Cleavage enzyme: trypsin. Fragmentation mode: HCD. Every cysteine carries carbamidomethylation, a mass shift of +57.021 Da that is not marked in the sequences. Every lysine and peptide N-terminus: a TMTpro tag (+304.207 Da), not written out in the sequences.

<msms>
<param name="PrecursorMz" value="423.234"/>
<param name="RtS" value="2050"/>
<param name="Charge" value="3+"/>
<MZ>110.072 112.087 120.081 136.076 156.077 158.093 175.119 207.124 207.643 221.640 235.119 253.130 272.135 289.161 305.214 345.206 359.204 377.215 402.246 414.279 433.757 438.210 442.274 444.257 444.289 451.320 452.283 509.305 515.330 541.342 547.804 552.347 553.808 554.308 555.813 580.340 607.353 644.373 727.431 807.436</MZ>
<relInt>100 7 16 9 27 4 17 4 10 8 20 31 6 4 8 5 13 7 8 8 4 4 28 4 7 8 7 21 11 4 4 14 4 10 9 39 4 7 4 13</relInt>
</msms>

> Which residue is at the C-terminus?
Histidine (H)

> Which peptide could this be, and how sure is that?
FGAHLGQPH
Certainty: confident
Alternative assignments: none in contention

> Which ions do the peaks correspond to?
110.072 is H immonium | 120.081 is F immonium | 156.077 is y1 | 235.119 is y2-H2O | 253.130 is y2 | 305.214 is intact tag | 359.204 is b4++ | 438.210 is y4 | 444.257 is b6++ | 452.283 is b1 | 509.305 is b2 | 547.804 is b8-H2O++ | 552.347 is a3 | 580.340 is b3

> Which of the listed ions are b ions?
b1, b2, b3, b4 and b6.

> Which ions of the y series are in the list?
y1, y2 and y4.

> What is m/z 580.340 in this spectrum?
m/z 580.340 represents b3, namely the first 3 residues (FGA), charge 1+.